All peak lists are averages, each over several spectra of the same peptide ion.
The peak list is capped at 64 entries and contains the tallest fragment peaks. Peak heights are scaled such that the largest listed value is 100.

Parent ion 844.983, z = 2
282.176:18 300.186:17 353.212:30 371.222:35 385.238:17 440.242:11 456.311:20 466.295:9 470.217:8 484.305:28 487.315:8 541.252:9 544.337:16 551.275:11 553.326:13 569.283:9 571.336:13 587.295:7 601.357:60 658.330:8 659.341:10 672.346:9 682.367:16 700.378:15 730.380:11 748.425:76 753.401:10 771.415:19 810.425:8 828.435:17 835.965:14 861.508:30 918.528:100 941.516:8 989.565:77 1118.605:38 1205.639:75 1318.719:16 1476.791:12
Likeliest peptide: VLSALSEAGLFGGGGLIK
Reliability: 0.99
Formula: C77H129N19O23
Annotation: b3-H2O 282.176, b3 300.186, b4-H2O 353.212, b4 371.222, LSAL internal 385.238, a5 456.311, b5-H2O 466.295, b5 484.305, y5 487.315, y6 544.337, b6-H2O 553.326, b6 571.336, y7 601.357, b7-H2O 682.367, b7 700.378, y16-NH3^2 730.380, y8 748.425, b8-H2O 753.401, b8 771.415, b9-H2O 810.425, b9 828.435, parent-H2O^2 835.965, y9 861.508, y10 918.528, b10 941.516, y11 989.565, y12 1118.605, y13 1205.639, y14 1318.719, y16 1476.791

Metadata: The sample was prepared from Zea mays. Fragmentation method: CID.